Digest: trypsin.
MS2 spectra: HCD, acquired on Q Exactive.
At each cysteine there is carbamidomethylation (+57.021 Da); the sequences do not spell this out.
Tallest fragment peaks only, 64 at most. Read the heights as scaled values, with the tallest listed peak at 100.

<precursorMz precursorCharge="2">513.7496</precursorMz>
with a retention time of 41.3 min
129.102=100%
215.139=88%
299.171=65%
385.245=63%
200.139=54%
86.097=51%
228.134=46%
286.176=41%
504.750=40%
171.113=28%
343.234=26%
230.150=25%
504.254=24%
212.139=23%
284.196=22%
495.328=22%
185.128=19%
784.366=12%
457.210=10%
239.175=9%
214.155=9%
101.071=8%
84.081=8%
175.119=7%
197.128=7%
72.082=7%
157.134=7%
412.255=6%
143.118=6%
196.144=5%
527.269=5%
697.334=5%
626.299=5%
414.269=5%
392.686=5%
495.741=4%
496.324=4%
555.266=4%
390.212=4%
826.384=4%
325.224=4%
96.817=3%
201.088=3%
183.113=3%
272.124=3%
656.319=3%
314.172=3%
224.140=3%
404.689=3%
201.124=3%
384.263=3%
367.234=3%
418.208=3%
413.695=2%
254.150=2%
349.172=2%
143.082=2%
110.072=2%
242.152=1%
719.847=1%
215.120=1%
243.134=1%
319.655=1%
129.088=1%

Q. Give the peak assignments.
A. 175.119 -> y1, 418.208 -> y3, 555.266 -> y4, 626.299 -> y5, 697.334 -> y6, 349.172 -> y6^2+, 826.384 -> y7, 413.695 -> y7^2+, 457.210 -> y8^2+, 201.124 -> b2, 404.689 -> y7-H2O^2+, 183.113 -> b2-H2O, 504.750 -> prec-H2O^2+, 86.097 -> imm L/I, 110.072 -> imm H

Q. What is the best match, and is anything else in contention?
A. LSEAAHNER
Chance of being right: 99%
Apparently also in the isolation window: QLGAEHSQR/2 at m/z 513.26, with 242.152 -> b2, 299.171 -> b3, 390.212 -> y3, 527.269 -> y4, 784.366 -> y7